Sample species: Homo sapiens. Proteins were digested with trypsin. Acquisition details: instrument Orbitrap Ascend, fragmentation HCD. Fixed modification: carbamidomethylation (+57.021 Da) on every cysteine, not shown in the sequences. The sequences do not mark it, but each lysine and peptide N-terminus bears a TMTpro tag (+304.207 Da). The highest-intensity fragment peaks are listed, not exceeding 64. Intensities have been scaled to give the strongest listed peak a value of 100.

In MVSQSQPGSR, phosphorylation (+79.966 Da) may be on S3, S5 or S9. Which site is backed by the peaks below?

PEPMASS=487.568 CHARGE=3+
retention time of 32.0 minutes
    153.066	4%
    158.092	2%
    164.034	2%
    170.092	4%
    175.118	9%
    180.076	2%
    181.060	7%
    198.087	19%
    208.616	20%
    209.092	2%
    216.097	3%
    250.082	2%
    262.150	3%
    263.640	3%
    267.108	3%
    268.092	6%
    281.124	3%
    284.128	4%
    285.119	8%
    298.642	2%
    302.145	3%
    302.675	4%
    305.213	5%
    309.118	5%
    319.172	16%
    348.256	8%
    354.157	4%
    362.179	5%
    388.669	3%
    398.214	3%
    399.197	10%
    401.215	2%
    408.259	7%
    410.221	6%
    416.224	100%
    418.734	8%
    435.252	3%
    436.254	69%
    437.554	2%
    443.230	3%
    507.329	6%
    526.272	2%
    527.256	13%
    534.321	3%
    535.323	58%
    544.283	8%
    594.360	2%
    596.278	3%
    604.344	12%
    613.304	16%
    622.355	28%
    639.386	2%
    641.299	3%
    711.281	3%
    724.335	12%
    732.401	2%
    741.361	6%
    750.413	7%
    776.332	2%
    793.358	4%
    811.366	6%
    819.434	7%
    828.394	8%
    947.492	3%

The site is S5, that is, MVSQS(ph)QPGSR. The modification must be on S5, not on S3, to fit b3 at 622.355, y6 at 711.281 and b4 at 750.413. With the modification on S5 there is a fit to y4++ at 208.616, y3 at 319.172 and y4 at 416.224; with it on S9 there is not.

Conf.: 99%
Fragment ions:
175.118 → y1
262.150 → y2
319.172 → y3
416.224 → y4
208.616 → y4++
544.283 → y5
711.281 → y6
436.254 → b1
535.323 → b2
622.355 → b3
750.413 → b4
158.092 → y1-NH3
302.145 → y3-NH3
398.214 → y4-H2O
399.197 → y4-NH3
526.272 → y5-H2O
527.256 → y5-NH3
263.640 → y5-H2O++
613.304 → y6-H3PO4
741.361 → y7-H3PO4
828.394 → y8-H3PO4
604.344 → b3-H2O
732.401 → b4-H2O
819.434 → b5-H3PO4
947.492 → b6-H3PO4
408.259 → a1
507.329 → a2
594.360 → a3
198.087 → int. SQ-H2O
216.097 → int. SQ
305.213 → intact tag